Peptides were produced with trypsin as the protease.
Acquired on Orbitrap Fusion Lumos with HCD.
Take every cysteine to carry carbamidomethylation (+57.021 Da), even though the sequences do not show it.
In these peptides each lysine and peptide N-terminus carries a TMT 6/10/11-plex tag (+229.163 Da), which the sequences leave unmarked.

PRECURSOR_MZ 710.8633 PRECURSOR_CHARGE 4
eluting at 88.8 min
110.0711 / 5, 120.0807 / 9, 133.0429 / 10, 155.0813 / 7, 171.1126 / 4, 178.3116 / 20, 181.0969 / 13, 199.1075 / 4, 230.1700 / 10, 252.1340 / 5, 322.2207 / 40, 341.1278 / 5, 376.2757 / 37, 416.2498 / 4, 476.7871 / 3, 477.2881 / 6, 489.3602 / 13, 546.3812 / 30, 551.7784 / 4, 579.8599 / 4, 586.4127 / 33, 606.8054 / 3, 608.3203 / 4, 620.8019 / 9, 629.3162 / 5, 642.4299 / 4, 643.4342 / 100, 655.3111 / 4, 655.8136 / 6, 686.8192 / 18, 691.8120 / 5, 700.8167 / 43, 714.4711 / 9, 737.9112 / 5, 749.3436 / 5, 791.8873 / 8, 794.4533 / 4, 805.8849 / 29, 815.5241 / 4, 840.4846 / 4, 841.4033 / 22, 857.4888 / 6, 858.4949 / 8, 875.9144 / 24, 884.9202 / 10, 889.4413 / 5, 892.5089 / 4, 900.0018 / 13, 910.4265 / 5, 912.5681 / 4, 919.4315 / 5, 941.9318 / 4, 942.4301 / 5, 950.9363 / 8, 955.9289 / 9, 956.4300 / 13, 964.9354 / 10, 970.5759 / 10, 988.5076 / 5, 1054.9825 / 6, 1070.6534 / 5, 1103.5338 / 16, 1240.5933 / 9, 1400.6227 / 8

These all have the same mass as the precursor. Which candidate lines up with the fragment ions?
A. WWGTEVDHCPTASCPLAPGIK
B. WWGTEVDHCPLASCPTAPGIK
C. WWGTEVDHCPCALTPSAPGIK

B, i.e. WWGTEVDHCPLASCPTAPGIK.

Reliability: very strong
Identified fragments: 110.0711: Imm-H, 133.0429: Imm-C(cam), 155.0813: int. PG, 171.1126: int. GI, 181.0969: int. PT-H2O, 199.1075: int. PT, 230.1700: intact tag, 322.2207: y4++, 376.2757: y1, 416.2498: b1, 489.3602: y2, 546.3812: y3, 620.8019: b8++, 643.4342: y4, 691.8120: b9-H2O++, 700.8167: b9++, 714.4711: y5, 749.3436: b10++, 805.8849: b11++, 815.5241: y6, 841.4033: b12++, 875.9144: b13-H2O++, 884.9202: b13++, 889.4413: b5, 912.5681: y7, 955.9289: b14-H2O++, 956.4300: b14-H2O++ isotope, 964.9354: b14++, 988.5076: b6, 1054.9825: b16-H2O++, 1103.5338: b7, 1240.5933: b8, 1400.6227: b9